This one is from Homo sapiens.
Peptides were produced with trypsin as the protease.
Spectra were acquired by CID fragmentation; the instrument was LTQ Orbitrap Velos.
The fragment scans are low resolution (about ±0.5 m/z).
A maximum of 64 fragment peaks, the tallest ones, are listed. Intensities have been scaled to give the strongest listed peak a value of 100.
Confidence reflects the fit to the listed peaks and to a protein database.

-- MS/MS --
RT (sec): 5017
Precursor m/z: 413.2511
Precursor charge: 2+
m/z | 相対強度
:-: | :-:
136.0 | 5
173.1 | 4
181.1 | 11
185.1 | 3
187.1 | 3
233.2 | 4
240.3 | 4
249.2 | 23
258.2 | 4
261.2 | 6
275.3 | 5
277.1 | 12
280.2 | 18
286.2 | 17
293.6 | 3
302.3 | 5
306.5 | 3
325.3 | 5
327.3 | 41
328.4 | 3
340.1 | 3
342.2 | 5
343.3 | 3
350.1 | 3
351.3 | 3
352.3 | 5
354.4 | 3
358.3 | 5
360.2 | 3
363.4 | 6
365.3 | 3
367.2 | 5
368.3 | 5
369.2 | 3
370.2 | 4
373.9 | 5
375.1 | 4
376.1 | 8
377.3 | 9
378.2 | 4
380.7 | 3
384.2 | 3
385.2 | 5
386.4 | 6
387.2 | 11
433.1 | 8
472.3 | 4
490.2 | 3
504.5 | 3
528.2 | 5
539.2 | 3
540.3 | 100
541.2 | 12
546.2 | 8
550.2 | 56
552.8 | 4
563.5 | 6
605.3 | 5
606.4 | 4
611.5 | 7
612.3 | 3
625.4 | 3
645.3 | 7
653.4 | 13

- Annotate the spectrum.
  y1 +R[+6.0201] 181.1; y2 +V 280.2; y4 +FL 540.3; y5 +I 653.4; y5++ 327.3; b2 +GD 173.1; b3 +I 286.2; b4 +F 433.1; b5 +L 546.2; b6 +V 645.3; b5-H2O 528.2; y4 iso1 541.2

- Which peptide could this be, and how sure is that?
  - GDIFLVR[+6.0201]: 0.99

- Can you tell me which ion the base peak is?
  The peak at m/z 540.3 is the ion y4, which here means the last 4 residues (FLVR), charge 1+.

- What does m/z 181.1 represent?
  Ion: y1. m/z: 181.1. Corresponds to the last residue (R), charge 1+.

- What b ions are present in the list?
  b2, b3, b4, b5 and b6.